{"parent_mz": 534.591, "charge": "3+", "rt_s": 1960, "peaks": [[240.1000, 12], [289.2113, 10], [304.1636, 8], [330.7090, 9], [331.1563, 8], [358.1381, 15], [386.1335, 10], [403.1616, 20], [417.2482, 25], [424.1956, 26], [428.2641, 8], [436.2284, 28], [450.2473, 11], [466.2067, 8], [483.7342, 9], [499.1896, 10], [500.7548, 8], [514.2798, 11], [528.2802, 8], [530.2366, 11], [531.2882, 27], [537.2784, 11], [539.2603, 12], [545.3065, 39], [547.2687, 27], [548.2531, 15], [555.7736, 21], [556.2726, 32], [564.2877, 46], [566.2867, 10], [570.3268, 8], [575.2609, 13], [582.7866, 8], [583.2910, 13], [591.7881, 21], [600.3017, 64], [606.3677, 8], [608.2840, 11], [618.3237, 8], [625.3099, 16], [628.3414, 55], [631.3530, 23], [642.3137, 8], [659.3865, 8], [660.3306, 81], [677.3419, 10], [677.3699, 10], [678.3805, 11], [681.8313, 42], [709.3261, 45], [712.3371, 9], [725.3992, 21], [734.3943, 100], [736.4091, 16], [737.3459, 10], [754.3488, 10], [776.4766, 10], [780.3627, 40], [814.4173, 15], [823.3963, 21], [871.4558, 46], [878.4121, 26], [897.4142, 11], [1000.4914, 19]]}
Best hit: (-18.01)-EQYAQEHGLNFQR (75%); else something unlisted (25%)
Annotated peaks: 450.2473: y3 | 564.2877: y4 | 677.3699: y5 | 734.3943: y6 | 871.4558: y7 | 436.2284: y7^2 | 1000.4914: y8 | 500.7548: y8^2 | 600.3017: y10^2 | 681.8313: y11^2 | 240.1000: b2 | 403.1616: b3 | 547.2687: y4-NH3 | 555.7736: y9-H2O^2 | 556.2726: y9-NH3^2 | 591.7881: y10-NH3^2 | 737.3459: y12-NH3^2 | 386.1335: b3-NH3 | 466.2067: internal-AQEH

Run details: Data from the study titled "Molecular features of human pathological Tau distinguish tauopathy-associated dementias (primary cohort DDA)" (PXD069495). Sample: Homo sapiens. Sample details: material: cerebral cortex; clinical group: Alzheimer disease; extract: sarkosyl-insoluble fraction. Protease: trypsin. Instrument: timsTOF Pro.